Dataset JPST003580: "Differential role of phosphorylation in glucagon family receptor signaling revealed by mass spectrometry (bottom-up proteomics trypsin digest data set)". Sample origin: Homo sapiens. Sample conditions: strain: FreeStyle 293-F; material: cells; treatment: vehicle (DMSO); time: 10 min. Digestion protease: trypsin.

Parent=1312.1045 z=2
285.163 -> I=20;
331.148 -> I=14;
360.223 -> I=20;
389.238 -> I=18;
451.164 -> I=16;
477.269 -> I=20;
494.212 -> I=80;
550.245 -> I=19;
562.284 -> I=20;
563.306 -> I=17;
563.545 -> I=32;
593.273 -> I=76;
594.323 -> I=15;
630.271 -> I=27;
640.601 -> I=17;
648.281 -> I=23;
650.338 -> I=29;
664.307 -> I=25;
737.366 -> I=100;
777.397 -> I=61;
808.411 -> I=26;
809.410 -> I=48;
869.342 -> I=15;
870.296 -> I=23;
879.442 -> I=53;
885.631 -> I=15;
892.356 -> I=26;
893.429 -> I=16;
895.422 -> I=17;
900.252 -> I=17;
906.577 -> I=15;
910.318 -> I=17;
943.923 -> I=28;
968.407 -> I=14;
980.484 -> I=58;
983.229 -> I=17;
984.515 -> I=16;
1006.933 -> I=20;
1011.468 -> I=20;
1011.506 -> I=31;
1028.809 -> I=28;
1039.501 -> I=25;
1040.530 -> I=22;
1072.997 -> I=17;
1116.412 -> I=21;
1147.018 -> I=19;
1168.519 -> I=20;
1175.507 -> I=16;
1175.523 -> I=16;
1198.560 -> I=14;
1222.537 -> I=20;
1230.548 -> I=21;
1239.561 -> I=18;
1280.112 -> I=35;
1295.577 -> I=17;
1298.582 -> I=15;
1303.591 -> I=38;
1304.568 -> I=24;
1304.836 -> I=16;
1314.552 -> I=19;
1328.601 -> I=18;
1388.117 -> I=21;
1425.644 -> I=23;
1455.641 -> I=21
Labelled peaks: 389.238 (y3+ +LEK), 563.306 (y5+ +SS), 650.338 (y6+ +S), 737.366 (y7+ +S), 808.411 (y8+ +A), 879.442 (y9+ +A), 980.484 (y10+ +T), 1198.560 (y12+ +M[+15.9949]A), 1455.641 (y14+ +QE), 1147.018 (y21++), 331.148 (b2+ +[+57.0215]-LC[+57.0215]), 494.212 (b3+ +Y), 593.273 (b4+ +V), 664.307 (b5+ +A), 777.397 (b6+ +L), 1039.501 (b8+ +DF), 1168.519 (b9+ +E), 1425.644 (b11+ +QE), 1303.591 (precursor-NH3++)
Ranking: {"[+57.0215]-LC[+57.0215]YVALDFEQEM[+15.9949]ATAASSSSLEK": 0.90}
Mods: carbamidomethylation on the N-terminus, carbamidomethylation on C2 and oxidation on M12
Chemical formula: C111H175N27O42S2
Theoretical neutral mass: 2622.1829 Da
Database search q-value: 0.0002
Stretches of unproven order: L1-C2, D7-F8, Q10-E11, M12-A13, L21-K23